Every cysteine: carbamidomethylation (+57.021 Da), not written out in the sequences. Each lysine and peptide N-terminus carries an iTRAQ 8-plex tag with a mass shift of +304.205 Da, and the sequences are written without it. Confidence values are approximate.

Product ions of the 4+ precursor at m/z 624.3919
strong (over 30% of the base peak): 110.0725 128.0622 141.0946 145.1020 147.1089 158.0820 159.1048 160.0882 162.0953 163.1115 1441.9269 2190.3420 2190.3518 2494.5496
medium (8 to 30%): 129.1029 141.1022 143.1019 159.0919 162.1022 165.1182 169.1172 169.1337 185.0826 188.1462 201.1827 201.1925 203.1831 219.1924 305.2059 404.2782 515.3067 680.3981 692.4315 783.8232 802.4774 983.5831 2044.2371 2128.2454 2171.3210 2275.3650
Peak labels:
* 404.2782 = b(1)+ +V
* 2044.2371 = b(14)+
* 802.4774 = b(5)-NH3+
* 2494.5496 = precursor+
Putative peptide: VGTTRVPLTGPVKEK
Reliability: 0.60
Measured neutral mass: 2493.538 Da

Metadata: Species: Mus musculus. Experimental condition: genotype: wild type; material: skeletal muscle; extract: bead-bound proteins from SOD1 pull-down. Digest: trypsin. Run on 5800 TOF/TOF.